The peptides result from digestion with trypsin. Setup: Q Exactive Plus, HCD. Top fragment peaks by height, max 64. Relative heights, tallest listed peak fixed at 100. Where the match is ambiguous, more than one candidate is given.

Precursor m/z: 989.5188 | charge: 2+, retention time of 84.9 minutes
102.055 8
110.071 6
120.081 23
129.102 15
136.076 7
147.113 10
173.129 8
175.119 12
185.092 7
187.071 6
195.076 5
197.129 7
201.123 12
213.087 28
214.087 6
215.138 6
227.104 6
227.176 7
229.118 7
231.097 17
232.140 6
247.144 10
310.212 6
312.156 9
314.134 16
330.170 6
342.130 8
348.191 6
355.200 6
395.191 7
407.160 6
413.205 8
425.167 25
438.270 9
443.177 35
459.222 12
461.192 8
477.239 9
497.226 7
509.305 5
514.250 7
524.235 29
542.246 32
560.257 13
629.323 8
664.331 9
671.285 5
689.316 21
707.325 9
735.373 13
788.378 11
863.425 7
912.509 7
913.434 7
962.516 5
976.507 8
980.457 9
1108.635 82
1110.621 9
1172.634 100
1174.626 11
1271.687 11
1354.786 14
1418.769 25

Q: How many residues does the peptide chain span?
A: The peptide is 18 residues long.

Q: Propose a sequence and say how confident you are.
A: ETETVFVPVIQAGM[Oxidation]EALK
Reliability: confident

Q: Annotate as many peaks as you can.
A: a1 (102.055) | immonium F (120.081) | y1-H2O (129.102) | y1 (147.113) | int. TV-CO (173.129) | int. VP (197.129) | int. TV (201.123) | b2-H2O (213.087) | b2 (231.097) | int. VF (247.144) | int. PVI (310.212) | b3-H2O (342.130) | int. TVF (348.191) | int. PVIQ (438.270) | b4-H2O (443.177) | b4 (461.192) | int. PVIQA (509.305) | b5-H2O (542.246) | b5 (560.257) | y6 (664.331) | b6-H2O (689.316) | b6 (707.325) | y7 (735.373) | b7-H2O (788.378) | y8 (863.425) | y9-CH4SO (912.509) | y9 (976.507) | y11-CH4SO (1108.635) | y11 (1172.634) | y12 (1271.687) | y13 (1418.769)

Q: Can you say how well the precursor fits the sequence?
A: Since the calculated m/z is 989.5137, the error works out to +5.1 ppm.

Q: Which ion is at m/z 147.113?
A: mz=147.113; ion=y1; description=the last residue (K), charge 1+

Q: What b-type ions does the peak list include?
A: b2, b4, b5 and b6.

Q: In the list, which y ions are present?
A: y1, y6, y7, y8, y9, y11, y12 and y13.